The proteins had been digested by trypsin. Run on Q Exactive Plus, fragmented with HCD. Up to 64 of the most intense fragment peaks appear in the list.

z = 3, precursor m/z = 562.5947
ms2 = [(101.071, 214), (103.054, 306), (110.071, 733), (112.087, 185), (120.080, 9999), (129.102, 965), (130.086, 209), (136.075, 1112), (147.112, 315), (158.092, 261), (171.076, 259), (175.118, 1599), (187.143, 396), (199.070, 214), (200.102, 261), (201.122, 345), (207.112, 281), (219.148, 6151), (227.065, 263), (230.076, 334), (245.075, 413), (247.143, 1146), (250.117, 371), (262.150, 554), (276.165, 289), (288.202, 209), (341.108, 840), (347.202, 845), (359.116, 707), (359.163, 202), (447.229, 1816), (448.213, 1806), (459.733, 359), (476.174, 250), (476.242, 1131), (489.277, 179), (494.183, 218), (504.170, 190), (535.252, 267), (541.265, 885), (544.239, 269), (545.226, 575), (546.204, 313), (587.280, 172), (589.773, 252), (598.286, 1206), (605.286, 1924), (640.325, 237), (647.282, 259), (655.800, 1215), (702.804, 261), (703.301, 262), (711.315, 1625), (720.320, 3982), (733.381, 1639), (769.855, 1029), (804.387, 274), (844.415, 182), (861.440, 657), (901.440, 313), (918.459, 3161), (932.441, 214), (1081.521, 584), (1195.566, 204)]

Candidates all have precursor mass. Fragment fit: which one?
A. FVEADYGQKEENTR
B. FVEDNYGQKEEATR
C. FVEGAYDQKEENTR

B
The b and y ion matches total 7 for A, 17 for B and 6 for C.

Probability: 0.99
Explained peaks:
101.071	imm. Q
112.087	imm. R-NH3
120.080	imm. F
136.075	imm. Y
158.092	y1-NH3
175.118	y1
219.148	a2
227.065	int ED-H2O
230.076	int DN
245.075	int ED
247.143	b2
276.165	y2
341.108	int EDN-H2O
347.202	y3
359.116	int EDN
459.733	y8(2+)
476.242	y4
541.265	y9(2+)
587.280	y5-H2O
589.773	y10-NH3(2+)
598.286	y10(2+)
605.286	y5
647.282	y11-NH3(2+)
655.800	y11(2+)
711.315	y12-H2O(2+)
720.320	y12(2+)
733.381	y6
769.855	y13(2+)
844.415	y7-NH3
861.440	y7
901.440	y8-NH3
918.459	y8
1081.521	y9
1195.566	y10